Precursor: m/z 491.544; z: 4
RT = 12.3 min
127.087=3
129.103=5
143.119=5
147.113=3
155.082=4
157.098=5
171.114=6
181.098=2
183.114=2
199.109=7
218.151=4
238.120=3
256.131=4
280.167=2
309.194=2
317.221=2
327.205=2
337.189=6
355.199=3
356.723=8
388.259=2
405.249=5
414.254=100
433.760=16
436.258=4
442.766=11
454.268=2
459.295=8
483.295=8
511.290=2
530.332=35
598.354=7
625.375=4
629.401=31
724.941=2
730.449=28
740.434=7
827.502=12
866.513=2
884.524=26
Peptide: AVSSGLAKPLRPDLGTKPR (0.60) or something unlisted (0.40)
Neutral mass: 1962.147 Da
Marked peaks: 625.375 (y11++), 724.941 (y13++), 598.354 (y17+++), 171.114 (b2), 483.295 (y4-H2O), 327.205 (y6-H2O++), 511.290 (y9-H2O++), 454.268 (b10-NH3++), 143.119 (a2)
Probably co-isolated: VGPTVAAAVAK/2 at m/z 492.30, with 147.113 (y1), 157.098 (b2), 218.151 (y2), 355.199 (b4), 459.295 (y5), 530.332 (y6), 629.401 (y7), 730.449 (y8), 827.502 (y9), 884.524 (y10)

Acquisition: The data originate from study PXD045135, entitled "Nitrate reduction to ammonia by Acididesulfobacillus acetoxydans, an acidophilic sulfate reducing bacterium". Species sampled: Acididesulfobacillus acetoxydans. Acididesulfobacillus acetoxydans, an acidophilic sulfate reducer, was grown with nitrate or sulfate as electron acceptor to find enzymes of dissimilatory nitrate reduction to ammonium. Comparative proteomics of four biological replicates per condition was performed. Conditions of this sample: strain: DSM 29876; material: cells; medium: anoxic basal medium with glycerol and yeast extract; time: mid-exponential phase; treatment: nitrate as electron acceptor (20 mM nitrate). Digestion was done with trypsin. Mass spectrometer: Orbitrap Exploris 480. Fragmentation method: HCD.